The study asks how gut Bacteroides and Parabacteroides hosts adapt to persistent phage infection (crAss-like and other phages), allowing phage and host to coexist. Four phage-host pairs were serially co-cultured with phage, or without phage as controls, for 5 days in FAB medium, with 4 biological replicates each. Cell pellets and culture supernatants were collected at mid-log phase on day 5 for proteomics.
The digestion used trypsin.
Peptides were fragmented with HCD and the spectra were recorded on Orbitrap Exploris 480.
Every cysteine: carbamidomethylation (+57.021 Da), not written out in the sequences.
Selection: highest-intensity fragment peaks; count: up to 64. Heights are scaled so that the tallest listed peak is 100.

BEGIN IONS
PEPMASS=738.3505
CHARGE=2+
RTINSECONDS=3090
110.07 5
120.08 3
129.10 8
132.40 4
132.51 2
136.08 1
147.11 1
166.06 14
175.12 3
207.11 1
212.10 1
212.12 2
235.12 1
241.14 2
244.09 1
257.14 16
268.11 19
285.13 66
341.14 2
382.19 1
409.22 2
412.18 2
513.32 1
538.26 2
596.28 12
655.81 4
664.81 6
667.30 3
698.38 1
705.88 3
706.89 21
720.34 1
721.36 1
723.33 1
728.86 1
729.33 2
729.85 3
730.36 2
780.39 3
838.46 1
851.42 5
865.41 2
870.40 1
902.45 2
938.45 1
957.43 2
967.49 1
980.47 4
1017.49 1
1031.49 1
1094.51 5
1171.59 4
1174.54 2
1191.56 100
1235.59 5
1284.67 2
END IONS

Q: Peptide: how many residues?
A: 12 residues in total.

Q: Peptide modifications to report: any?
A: Modifications to report: none.

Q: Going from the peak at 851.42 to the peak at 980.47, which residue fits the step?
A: The peaks are 129.05 apart, matching glutamate (E) with residue mass 129.04.

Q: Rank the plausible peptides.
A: FHPNEAIEEAYR
Reliability: confident
Runners-up: none close

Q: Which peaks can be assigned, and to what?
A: 175.12 (y1+), 409.22 (y3+), 538.26 (y4+), 667.30 (y5+), 780.39 (y6+), 851.42 (y7+), 980.47 (y8+), 1094.51 (y9+), 1191.56 (y10+), 596.28 (y10++), 664.81 (y11++), 285.13 (b2+), 382.19 (b3+), 1174.54 (y10-NH3+), 655.81 (y11-H2O++), 257.14 (a2+), 235.12 (internal-HP), 244.09 (internal-NE), 341.14 (internal-PNE), 412.18 (internal-PNEA), 110.07 (imm(H)), 120.08 (imm(F)), 136.08 (imm(Y))

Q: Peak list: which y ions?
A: y1, y3, y4, y5, y6, y7, y8, y9, y10 and y11.

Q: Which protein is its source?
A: Pyridoxal phosphate homeostasis protein (HMPREF2531_01140, A0A139LRF9, Bacteroides intestinalis), residues 26 to 37 (shared; other genes: 2).

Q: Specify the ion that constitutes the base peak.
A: m/z 1191.56 is identified as y10+, representing the last 10 residues (PNEAIEEAYR), charge 1+.